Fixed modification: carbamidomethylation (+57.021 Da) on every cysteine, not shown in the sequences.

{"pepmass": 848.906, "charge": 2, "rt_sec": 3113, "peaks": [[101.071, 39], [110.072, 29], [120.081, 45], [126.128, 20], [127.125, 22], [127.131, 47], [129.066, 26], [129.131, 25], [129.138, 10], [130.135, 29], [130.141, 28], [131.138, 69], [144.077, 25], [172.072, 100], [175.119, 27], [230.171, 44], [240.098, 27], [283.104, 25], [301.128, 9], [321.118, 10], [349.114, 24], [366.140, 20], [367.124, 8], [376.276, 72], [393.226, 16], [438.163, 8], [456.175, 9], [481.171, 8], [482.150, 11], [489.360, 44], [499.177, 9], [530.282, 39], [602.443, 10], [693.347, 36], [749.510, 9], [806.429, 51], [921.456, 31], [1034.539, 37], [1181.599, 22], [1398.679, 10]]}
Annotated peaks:
101.071  imm. Q
110.072  imm. H
120.081  imm. F
144.077  a1
172.072  b1
175.119  y1
283.104  b2-NH3
301.128  int YH
393.226  y3
499.177  b4-NH3
530.282  y4
693.347  y5
806.429  y6
921.456  y7
1034.539  y8
1181.599  y9
Putative peptide: [Carbamyl]-QQTDFLDIYHAFR 99%
Backbone bonds with an ion: 9 of 12 | Protein's organism: Homo sapiens | Observed mass: 1695.797 Da | Order taken from the database: Q2-D4, A11-F12

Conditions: The biological source of the sample is Homo sapiens. Recorded for this sample: strain: U1810; material: lung cancer cell line cells; time: 32 h after transfection; method: TMT-10plex, HiRIEF, Q Exactive. The protease used was trypsin. Method used for fragmentation: HCD.